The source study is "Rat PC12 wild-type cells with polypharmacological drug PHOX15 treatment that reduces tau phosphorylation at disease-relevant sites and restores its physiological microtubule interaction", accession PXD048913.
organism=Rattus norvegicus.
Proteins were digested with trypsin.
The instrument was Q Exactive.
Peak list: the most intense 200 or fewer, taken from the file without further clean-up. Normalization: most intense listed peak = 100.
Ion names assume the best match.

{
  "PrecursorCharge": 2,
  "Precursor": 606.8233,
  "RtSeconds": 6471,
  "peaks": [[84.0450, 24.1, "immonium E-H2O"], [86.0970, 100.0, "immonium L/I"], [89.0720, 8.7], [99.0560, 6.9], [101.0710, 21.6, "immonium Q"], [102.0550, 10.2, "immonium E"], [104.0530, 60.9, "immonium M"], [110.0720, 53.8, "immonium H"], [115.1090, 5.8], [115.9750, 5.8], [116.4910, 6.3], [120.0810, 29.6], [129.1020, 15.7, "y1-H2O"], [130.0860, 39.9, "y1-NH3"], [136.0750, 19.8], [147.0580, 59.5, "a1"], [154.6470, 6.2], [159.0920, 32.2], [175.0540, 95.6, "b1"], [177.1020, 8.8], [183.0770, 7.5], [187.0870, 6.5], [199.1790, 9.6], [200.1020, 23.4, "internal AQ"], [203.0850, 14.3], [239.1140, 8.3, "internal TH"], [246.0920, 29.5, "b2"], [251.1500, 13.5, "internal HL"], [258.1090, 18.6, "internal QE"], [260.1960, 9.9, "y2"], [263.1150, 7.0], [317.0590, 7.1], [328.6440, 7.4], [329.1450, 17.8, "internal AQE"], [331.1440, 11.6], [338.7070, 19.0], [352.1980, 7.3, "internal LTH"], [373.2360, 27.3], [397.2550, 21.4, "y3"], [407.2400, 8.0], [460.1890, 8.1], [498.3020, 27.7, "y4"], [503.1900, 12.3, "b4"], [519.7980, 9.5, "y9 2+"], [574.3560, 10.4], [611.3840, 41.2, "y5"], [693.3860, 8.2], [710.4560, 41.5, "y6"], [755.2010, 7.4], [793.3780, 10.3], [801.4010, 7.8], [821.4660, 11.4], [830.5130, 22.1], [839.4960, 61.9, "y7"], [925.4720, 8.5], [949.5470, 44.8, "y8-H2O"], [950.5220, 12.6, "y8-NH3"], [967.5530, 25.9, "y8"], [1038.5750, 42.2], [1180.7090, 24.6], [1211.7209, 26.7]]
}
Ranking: {"[Carbamyl]-MAQEVLTHLK": "90%"}
Chemical formula: C52H89N15O16S
Theoretical neutral mass: 1211.6332 Da
Bond coverage: 8 of 9
Taxon: Rattus norvegicus
Order taken from the database: L9-K10